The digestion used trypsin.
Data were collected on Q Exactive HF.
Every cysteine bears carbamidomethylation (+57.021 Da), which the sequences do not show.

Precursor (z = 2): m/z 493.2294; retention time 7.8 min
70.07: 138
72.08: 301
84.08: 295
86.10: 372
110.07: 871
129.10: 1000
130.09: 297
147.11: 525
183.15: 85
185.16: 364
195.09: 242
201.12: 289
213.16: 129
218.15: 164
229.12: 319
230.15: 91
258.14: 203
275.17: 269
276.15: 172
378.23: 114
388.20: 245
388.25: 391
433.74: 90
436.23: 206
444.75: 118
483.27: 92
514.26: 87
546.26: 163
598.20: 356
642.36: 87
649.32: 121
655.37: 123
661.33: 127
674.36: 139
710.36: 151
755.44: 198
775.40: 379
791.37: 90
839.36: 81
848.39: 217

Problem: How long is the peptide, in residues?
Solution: It contains 9 residues.

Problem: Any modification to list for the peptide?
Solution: Negative.

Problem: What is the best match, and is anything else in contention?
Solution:
1. HGCQDIGAK - firm, 99%

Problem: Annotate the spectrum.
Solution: 84.08 immonium K-NH3, 86.10 immonium L/I, 110.07 immonium H, 129.10 y1-H2O+, 130.09 y1-NH3+, 147.11 y1+, 195.09 b2+, 201.12 y2-NH3+, 218.15 y2+, 229.12 internal-DI, 258.14 y3-NH3+, 275.17 y3+, 388.25 y4+, 598.20 b5+, 791.37 y7+, 848.39 y8+

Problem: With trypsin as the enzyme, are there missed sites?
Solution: There are none.